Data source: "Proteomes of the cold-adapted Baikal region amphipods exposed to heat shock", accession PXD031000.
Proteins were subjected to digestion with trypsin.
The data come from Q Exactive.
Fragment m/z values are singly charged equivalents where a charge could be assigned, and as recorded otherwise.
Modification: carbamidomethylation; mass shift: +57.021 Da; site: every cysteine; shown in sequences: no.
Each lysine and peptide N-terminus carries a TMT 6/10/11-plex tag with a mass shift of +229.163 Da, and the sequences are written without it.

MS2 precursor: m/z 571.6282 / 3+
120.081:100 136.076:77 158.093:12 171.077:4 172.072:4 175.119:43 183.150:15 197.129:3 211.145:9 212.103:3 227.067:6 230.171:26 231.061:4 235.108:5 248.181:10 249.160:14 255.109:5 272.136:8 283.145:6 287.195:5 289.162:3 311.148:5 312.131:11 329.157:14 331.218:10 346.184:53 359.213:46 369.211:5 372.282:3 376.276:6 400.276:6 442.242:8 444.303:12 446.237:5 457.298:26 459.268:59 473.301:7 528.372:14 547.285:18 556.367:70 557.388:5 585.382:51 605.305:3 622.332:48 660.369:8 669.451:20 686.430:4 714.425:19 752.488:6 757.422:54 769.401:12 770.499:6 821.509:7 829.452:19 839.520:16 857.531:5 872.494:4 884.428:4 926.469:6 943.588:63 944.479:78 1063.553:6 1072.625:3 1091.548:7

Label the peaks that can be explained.
y1: 175.119
y2: 289.162
y3: 346.184
y4: 459.268
y5: 622.332
y6: 769.401
y7: 884.428
b1: 359.213
b3: 585.382
b4: 714.425
b5: 829.452
b6: 944.479
b7: 1091.548
y1-NH3: 158.093
y2-NH3: 272.136
y3-NH3: 329.157
y4-NH3: 442.242
y5-NH3: 605.305
b6-H2O: 926.469
a1: 331.218
a2: 444.303
a3: 557.388
a4: 686.430
a7: 1063.553
int. GN: 172.072
int. DD: 231.061
F immonium: 120.081
Y immonium: 136.076
tag ion: 230.171

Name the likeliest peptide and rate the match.
* ELLEDDFYIGNR	very strong, 99%

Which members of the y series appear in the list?
y1, y2, y3, y4, y5, y6 and y7.

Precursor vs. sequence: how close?
The error is +0.4 ppm, given a calculated m/z of 571.6279.

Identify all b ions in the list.
b1, b3, b4, b5, b6 and b7.